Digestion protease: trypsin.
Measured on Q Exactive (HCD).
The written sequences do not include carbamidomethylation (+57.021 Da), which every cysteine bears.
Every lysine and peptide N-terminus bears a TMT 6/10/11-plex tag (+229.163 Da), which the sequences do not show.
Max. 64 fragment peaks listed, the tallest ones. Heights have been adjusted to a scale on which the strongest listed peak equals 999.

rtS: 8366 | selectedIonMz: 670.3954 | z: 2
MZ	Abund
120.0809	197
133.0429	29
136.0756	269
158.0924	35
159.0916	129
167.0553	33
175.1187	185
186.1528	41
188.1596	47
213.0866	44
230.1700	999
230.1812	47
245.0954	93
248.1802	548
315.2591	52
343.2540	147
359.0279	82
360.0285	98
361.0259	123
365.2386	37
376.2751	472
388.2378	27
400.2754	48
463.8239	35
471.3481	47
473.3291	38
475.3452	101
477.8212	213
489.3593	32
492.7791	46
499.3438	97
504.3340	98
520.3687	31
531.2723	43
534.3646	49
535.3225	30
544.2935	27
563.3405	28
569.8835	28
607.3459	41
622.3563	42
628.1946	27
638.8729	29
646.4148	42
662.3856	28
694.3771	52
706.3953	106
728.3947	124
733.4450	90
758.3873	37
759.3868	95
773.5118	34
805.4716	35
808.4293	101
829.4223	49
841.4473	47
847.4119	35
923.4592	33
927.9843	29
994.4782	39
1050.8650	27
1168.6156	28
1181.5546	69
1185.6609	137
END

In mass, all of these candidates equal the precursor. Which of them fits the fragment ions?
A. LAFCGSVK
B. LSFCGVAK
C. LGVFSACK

LGVFSACK, option C.

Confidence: almost certain, 99%
Assigned peaks:
230.1700  intact tag
376.2751  y1
120.0809  Imm-F
343.2540  b1
499.3438  b3
733.4450  b5
315.2591  a1
694.3771  y4
400.2754  b2
471.3481  a3
841.4473  y5
646.4148  b4
607.3459  y3
133.0429  Imm-C(cam)